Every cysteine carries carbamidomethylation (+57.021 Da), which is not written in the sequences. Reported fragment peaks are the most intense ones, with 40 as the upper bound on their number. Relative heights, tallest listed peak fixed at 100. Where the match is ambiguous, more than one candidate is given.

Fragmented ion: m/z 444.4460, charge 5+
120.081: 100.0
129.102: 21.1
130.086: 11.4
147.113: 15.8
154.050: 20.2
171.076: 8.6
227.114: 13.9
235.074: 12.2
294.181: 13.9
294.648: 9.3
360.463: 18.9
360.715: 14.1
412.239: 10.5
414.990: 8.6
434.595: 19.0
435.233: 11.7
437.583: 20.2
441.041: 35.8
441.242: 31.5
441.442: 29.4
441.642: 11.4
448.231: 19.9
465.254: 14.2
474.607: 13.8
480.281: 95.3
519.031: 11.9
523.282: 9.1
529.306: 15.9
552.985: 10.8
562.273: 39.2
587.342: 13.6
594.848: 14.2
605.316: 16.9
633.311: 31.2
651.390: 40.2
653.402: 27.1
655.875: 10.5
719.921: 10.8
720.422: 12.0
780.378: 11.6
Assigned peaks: 147.11 [y1+], 594.85 [y9++], 651.39 [y10++], 434.60 [y10+++], 719.92 [y11++], 480.28 [y11+++], 529.31 [y12+++], 552.99 [y13+++], 448.23 [b4+], 562.27 [b5+], 633.31 [b6+], 780.38 [b7+], 129.10 [y1-H2O+], 130.09 [y1-NH3+], 227.11 [b2-NH3+], 605.32 [a6+], 441.04 [precursor-NH3^5], 120.08 [immonium F], 441.24 [precursor-NH3^5 isotope], 441.44 [precursor-NH3^5 2nd isotope], 441.64 [precursor-NH3^5 3rd isotope], 720.42 [y11++ isotope]
What it could be:
1. SRFGNAFHLCREILRLTK: 90%
Modified residues: only the fixed ones; Calculated mass: 2217.1953 Da; Error: -0.8 ppm; Matched intensity: 71%; Protein match: Pre-mRNA-processing-splicing factor 8 (LOC113502029, A0A7E5WFK0); Position in protein: 565-582; Taxon: Trichoplusia ni; Stretches of unproven order: S1-G4, C10-T17

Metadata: The sample comes from Trichoplusia ni. Conditions of this sample: strain: High Five cells; material: purified recombinant human UBR4/KCMF1/CALM1 complex with copurified insect proteins; extract: HisTrap affinity and size-exclusion purification. Cleaved with trypsin. Fragment spectra were generated by HCD and measured on Orbitrap Exploris 480.